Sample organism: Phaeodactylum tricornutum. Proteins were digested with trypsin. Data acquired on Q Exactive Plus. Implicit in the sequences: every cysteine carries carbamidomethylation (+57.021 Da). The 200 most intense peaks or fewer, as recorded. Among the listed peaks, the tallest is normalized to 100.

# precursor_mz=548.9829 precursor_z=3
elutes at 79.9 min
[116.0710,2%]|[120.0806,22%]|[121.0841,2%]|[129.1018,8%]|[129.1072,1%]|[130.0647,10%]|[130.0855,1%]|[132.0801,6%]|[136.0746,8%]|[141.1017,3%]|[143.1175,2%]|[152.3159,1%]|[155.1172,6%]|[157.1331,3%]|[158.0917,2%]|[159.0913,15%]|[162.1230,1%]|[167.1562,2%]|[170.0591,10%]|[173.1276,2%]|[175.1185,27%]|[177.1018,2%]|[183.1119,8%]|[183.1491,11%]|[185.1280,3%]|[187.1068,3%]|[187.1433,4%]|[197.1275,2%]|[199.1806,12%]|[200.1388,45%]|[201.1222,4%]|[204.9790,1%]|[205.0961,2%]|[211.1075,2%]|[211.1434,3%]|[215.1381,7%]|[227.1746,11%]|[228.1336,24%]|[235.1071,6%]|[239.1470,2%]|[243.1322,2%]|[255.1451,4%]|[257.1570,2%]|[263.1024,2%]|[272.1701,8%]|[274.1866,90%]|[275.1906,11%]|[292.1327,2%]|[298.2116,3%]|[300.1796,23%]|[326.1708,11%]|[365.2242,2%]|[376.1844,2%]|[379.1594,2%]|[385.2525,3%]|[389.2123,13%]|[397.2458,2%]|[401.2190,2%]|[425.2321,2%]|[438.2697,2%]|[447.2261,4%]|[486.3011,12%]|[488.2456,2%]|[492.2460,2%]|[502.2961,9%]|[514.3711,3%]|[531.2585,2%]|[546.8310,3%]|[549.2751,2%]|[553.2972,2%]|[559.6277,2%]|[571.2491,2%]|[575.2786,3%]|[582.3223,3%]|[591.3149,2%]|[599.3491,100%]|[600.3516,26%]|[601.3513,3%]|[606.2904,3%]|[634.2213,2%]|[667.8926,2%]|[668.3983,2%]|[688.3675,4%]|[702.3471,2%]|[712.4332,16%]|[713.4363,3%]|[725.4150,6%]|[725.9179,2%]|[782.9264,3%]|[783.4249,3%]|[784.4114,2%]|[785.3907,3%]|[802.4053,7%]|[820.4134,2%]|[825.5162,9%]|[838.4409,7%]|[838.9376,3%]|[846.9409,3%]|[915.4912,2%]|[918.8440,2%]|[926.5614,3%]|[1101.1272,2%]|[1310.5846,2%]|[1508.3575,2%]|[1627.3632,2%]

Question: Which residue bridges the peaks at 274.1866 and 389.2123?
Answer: They sit 115.0257 apart, and that matches aspartate (D) (residue mass 115.0269).

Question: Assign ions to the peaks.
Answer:
y1 175.1185
y2 274.1866
y3 389.2123
y4 502.2961
y5 599.3491
y5^2 300.1796
y6 712.4332
y7 825.5162
y8 926.5614
b2 228.1336
b6 606.2904
b8 820.4134
y1-NH3 158.0917
y2-NH3 257.1570
y5-NH3 582.3223
b2-NH3 211.1075
b5-H2O 531.2585
b7-NH3 702.3471
b8-H2O 802.4053
b9-H2O 915.4912
a2 200.1388
internal LS-CO 173.1276
internal FG-CO 177.1018
internal LS-H2O 183.1119
internal IP-CO 183.1491
internal LT-CO 187.1433
internal LT-H2O 197.1275
internal LI-CO 199.1806
internal LS 201.1222
internal FG 205.0961
internal IP 211.1434
internal LT 215.1381
internal LI 227.1746
internal SF 235.1071
internal PLD 326.1708
internal SSFG 379.1594
imm(F) 120.0806
imm(F) M+1 121.0841
y2 M+1 275.1906
y5 M+1 600.3516
y5 M+2 601.3513
y6 M+1 713.4363

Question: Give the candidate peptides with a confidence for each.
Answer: NLSSFGLTLIPLDVR - 99%

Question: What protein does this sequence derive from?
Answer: phosphoenolpyruvate carboxylase (ptpepc2, F1SXA2), residues 502 to 516.

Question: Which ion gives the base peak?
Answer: The peak at m/z 599.3491 belongs to y5, i.e. the last 5 residues (PLDVR), charge 1+.